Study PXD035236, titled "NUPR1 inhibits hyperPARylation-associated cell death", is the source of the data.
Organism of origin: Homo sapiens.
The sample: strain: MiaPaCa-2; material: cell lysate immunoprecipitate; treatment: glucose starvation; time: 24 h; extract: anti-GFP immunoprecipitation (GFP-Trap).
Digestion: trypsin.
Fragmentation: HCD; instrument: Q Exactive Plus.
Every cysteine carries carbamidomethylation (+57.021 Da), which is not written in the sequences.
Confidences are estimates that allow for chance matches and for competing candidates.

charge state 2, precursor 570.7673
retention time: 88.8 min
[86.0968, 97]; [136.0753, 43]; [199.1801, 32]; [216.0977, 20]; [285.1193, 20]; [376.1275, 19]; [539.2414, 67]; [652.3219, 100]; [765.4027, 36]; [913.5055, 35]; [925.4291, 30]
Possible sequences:
1. TNCILFCGR, probability 0.99
Explained intensity: 74% | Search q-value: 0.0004 | Source protein: Serpin B8 (SERPINB8, P50452) | Measured neutral mass: 1139.520 Da | Order not fixed by the main ion series: T1-N2, F6-R9
Peak assignments: {"86.10": "imm L/I", "216.10": "b2", "376.13": "b3", "539.24": "y4", "652.32": "y5", "765.40": "y6", "925.43": "y7"}